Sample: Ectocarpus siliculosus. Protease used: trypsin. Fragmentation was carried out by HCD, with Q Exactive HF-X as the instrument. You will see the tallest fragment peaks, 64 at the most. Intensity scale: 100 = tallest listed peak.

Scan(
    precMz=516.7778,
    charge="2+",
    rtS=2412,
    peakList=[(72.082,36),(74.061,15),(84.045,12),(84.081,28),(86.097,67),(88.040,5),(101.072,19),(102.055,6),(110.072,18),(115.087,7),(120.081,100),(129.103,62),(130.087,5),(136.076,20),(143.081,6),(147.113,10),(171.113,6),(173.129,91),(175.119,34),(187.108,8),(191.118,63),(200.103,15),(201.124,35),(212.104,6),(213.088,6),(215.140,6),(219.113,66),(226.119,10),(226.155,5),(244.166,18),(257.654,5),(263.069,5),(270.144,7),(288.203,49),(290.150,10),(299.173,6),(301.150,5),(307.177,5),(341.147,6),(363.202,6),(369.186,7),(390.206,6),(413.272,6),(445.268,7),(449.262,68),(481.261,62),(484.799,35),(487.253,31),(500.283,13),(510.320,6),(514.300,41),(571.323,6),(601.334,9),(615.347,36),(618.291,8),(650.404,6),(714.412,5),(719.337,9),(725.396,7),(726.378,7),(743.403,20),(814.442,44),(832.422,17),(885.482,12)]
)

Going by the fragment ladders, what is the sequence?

The precursor is at m/z 516.7778, its charge is 2+, and its neutral mass is 1031.541 Da.

Starting from water plus a proton (19.018), the y series reads from the C-terminus:
y1 175.119: +156.101 = R
y ion 514.300: +339.181 = a gap of unknown composition
y ion 615.347: +101.047 = T
y ion 743.403: +128.056 = Q
y ion 814.442: +71.039 = A
y ion 885.482: +71.040 = A
Final y -> MH+: 147.07 = F

In the b series, reading runs from the N-terminus and begins at a proton (1.007):
b2 219.113: +218.106 = a gap that may be A + F (this step gives no order)
b3 290.150: +71.037 = A

So far the sequence reads FAAQT(339.181 Da)R, with masses in place of the unread parts.

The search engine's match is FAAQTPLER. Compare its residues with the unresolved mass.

339.181 Da is PLE, whose residues add up to 339.179.
The peptide's calculated mass is 1031.540 Da.

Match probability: 99%
Fragment ions:
74.061	T immonium
84.045	E-H2O immonium
86.097	L/I immonium
101.072	Q immonium
102.055	E immonium
120.081	F immonium
175.119	y(1)
191.118	a(2)
219.113	b(2)
257.654	y(4)++
290.150	b(3)
299.173	y(5)-H2O++
301.150	internal AQT
363.202	y(6)-H2O++
514.300	y(4)
615.347	y(5)
725.396	y(6)-H2O
726.378	y(6)-NH3
743.403	y(6)
814.442	y(7)
885.482	y(8)